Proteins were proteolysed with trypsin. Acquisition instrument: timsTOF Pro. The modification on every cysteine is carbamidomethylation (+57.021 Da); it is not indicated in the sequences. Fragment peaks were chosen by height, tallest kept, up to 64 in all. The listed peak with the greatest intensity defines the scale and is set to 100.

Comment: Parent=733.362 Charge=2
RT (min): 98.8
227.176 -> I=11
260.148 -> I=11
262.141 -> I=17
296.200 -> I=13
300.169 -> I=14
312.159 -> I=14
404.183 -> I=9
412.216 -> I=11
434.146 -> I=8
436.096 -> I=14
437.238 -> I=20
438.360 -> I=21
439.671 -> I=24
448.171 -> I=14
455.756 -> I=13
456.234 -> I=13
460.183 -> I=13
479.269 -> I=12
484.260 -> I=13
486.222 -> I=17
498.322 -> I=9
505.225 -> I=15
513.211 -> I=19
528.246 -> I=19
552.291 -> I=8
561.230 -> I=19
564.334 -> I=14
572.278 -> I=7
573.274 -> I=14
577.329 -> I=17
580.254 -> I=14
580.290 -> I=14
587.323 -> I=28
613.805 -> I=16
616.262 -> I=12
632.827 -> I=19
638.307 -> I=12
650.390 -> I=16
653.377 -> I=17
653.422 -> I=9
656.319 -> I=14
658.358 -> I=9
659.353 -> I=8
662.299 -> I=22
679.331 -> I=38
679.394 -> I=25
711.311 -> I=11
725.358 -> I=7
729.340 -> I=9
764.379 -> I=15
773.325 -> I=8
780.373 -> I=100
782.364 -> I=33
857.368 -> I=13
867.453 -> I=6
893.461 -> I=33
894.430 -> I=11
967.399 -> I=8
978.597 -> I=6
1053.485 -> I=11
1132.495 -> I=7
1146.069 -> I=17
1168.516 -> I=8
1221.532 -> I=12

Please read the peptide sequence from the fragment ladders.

From precursor m/z 733.362 and charge 2+, the neutral mass comes to 1464.709 Da.

y series (read from the C-terminus; start 19.018, water plus a proton):
y 580.254: +561.236 = a stretch of undetermined residues
y 679.331: +99.077 = V
y 780.373: +101.042 = T
y 893.461: +113.088 = L/I
y 1053.485: +160.024 = C(+57.02)
y 1168.516: +115.031 = D
Final y -> MH+: 297.20 = a stretch of undetermined residues

b ladder, starting at 1.007 for a proton, read from the N-terminus:
b2 227.176: +226.169 = maybe L/I + L/I
b 573.274: +346.098 = a gap that fits C(+57.02) + W (order open)

The complement of y 1168.516 lies 71.03 from b 227.176: A

Together the steps give (226.169 Da)ADCLTV(561.236 Da), with each open stretch written as its mass. L stands for leucine or isoleucine, which have the same mass.

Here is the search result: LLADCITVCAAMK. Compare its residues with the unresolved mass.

LL accounts for the 226.169 gap (calc. 226.168).
C(cam)AAMK accounts for the 561.236 gap (calc. 561.240).
Total: 1464.714 Da calculated, 1464.709 Da from the precursor.

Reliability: very high, 99%
Labelled peaks:
- 227.176: b2
- 573.274: b5
- 580.254: y5
- 662.299: y6-NH3
- 679.331: y6
- 780.373: y7
- 893.461: y8
- 1053.485: y9
- 1168.516: y10
- 1221.532: y11-H2O